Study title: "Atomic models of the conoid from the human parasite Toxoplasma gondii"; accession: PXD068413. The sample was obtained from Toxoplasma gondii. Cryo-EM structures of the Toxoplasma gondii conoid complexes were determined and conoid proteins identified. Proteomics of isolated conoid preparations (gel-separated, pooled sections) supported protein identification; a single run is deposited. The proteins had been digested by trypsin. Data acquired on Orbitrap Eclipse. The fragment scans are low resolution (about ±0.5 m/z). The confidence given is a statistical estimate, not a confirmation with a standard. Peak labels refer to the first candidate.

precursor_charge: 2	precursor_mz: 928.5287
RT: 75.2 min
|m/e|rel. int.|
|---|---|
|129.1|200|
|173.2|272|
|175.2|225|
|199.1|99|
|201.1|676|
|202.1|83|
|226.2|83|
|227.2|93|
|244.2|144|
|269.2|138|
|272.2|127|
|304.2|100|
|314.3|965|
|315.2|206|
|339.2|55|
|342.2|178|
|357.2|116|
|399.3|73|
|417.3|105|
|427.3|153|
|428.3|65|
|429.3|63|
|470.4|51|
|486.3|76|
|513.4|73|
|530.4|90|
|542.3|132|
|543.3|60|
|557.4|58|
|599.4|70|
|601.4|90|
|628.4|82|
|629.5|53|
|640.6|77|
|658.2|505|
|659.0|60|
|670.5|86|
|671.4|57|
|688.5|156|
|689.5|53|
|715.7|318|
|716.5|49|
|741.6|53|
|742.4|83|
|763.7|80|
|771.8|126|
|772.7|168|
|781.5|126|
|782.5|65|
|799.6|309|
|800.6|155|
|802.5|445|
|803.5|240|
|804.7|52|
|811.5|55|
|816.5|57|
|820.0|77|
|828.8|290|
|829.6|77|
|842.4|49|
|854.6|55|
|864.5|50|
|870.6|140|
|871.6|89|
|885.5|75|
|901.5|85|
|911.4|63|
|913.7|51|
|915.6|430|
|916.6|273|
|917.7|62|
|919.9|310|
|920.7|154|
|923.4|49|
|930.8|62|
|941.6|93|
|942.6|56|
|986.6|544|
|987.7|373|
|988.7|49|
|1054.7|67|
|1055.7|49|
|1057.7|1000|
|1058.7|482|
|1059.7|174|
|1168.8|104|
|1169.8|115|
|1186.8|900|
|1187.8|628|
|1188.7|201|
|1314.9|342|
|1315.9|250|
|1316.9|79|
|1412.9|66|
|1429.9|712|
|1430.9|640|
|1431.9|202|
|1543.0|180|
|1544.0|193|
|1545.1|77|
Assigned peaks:
175.2 → y1
304.2 → y2
417.3 → y3
530.4 → y4
601.4 → y5
688.5 → y6
802.5 → y7
915.6 → y8
986.6 → y9
1057.7 → y10
1186.8 → y11
1314.9 → y12
658.2 → y12++
1429.9 → y13
715.7 → y13++
1543.0 → y14
828.8 → y15++
201.1 → b2
314.3 → b3
427.3 → b4
542.3 → b5
670.5 → b6
799.6 → b7
870.6 → b8
941.6 → b9
1054.7 → b10
1168.8 → b11
628.4 → b12++
513.4 → y4-NH3
1412.9 → y13-NH3
781.5 → b7-H2O
173.2 → a2
913.7 → a9
919.9 → precursor-H2O++
543.3 → b5 isotope
689.5 → y6 isotope
800.6 → b7 isotope
803.5 → y7 isotope
871.6 → b8 isotope
916.6 → y8 isotope
942.6 → b9 isotope
987.7 → y9 isotope
1055.7 → b10 isotope
1058.7 → y10 isotope
1187.8 → y11 isotope
1315.9 → y12 isotope
1430.9 → y13 isotope
1544.0 → y14 isotope
Top hit: SLLIDKEAALNSALLER
Confidence in the match: confident
Could also be: nothing close
Monoisotopic mass: 1855.0415 Da | Precursor mass error: +0.7 ppm | Cleavages seen: 15 of 16 | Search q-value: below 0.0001 | Organism: Toxoplasma gondii | Stretches of unproven order: S1-L2